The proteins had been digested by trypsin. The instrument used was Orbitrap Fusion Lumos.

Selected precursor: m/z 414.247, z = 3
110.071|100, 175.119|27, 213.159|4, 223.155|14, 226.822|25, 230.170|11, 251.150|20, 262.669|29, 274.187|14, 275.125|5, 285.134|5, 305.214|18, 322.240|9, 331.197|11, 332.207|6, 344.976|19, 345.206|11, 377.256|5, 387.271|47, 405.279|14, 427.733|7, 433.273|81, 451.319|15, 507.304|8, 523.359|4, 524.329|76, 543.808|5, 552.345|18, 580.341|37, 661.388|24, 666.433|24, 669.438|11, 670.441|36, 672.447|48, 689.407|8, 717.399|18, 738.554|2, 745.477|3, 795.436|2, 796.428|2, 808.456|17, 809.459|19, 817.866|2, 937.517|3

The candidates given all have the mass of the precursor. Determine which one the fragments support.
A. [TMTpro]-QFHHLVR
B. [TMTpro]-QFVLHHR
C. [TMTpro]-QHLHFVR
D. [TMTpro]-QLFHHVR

Answer: A

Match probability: 0.99
Fragment annotation: 110.071 = immonium H | 433.273 = b1 | 524.329 = y4 | 387.271 = y3 | 580.341 = b2 | 262.669 = y4++ | 175.119 = y1 | 661.388 = y5 | 251.150 = internal-HL | 717.399 = b3 | 552.345 = a2 | 305.214 = intact tag | 808.456 = y6 | 405.279 = a1 | 274.187 = y2 | 223.155 = internal-HL-CO | 331.197 = y5++ | 507.304 = y4-NH3 | 689.407 = a3 | 427.733 = b4++ | 285.134 = internal-FH | 275.125 = internal-HH | 213.159 = internal-LV